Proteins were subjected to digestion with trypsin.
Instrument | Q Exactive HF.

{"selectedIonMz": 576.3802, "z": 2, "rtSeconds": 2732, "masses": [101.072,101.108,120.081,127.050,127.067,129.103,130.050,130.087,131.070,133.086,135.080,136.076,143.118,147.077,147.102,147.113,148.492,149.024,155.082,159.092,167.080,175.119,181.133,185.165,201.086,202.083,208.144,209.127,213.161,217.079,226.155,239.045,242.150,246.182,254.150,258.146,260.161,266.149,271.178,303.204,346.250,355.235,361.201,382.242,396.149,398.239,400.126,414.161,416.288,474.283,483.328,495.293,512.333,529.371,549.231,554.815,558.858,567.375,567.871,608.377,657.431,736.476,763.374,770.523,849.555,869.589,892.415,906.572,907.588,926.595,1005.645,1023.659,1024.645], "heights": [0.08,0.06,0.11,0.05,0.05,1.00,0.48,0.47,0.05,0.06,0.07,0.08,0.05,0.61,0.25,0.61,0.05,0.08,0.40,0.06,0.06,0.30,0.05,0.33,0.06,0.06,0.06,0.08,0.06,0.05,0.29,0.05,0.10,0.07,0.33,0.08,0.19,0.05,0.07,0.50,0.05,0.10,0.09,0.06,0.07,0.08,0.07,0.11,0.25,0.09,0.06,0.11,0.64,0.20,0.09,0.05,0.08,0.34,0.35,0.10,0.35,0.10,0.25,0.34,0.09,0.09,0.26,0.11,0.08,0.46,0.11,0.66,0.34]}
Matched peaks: 101.072 Q immonium, 101.108 a1, 129.103 y1-18, 130.087 y1-17, 147.113 y1, 155.082 internal PG, 185.165 internal VI-28, 208.144 b2-18, 209.127 b2-17, 213.161 internal VI, 226.155 b2, 242.150 internal IQ, 246.182 y2, 254.150 internal PGV, 266.149 b3-17, 303.204 y3, 355.235 internal IQI, 382.242 b4, 398.239 internal GVIQ, 416.288 y4, 495.293 internal PGVIQ, 512.333 y10^2+, 529.371 y5, 567.375 parent-18^2+, 567.871 parent-17^2+, 608.377 internal PGVIQI, 657.431 y6, 736.476 b7, 770.523 y7, 849.555 b8, 869.589 y8, 906.572 b9, 926.595 y9, 1005.645 b10, 1023.659 y10
Peptide: KPGVIQILGVK (99%)
Elemental formula: C54H98N14O13
Precursor mass error: +1.8 ppm
Cleavages seen: 10 of 10
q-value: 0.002
Neutral mass: 1150.746 Da
Order taken from the database: none